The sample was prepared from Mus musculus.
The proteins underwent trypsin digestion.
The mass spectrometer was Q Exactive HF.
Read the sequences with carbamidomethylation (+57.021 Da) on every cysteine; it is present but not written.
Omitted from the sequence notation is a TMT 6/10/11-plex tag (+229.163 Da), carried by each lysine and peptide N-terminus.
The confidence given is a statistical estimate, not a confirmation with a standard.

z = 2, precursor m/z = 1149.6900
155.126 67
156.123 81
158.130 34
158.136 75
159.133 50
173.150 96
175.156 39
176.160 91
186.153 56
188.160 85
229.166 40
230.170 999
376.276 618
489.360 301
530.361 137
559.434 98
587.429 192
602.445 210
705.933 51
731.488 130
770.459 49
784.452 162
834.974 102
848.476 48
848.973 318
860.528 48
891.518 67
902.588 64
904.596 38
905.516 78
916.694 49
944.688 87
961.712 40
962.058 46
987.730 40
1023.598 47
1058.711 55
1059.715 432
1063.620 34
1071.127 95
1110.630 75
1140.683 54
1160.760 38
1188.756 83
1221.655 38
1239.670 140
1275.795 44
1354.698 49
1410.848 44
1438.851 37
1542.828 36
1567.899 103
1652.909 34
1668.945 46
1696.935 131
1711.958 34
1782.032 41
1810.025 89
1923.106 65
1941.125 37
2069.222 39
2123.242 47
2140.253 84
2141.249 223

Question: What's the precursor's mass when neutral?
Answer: The m/z less the proton mass (1.00728), all multiplied by 2, is 2297.365 Da.

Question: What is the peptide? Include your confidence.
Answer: KKDESYEELLK, probability 0.99

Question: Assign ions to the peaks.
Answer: 376.276 y1, 489.360 y2, 602.445 y3, 731.488 y4, 860.528 y5, 1023.598 y6, 1110.630 y7, 1239.670 y8, 1354.698 y9, 1711.958 y10, 587.429 b1, 944.688 b2, 1059.715 b3, 1188.756 b4, 1275.795 b5, 1438.851 b6, 1567.899 b7, 784.452 b7++, 1696.935 b8, 848.973 b8++, 1810.025 b9, 905.516 b9++, 1923.106 b10, 962.058 b10++, 1221.655 y8-H2O, 559.434 a1, 916.694 a2, 1160.760 a4, 1668.945 a8, 1782.032 a9, 1140.683 precursor-H2O++, 230.170 cleaved tag

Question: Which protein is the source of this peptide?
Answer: Titin (Ttn, A2ASS6), residues 2028 to 2038.

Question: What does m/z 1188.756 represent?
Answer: The m/z 1188.756 peak is b4, meaning the first 4 residues (KKDE), charge 1+.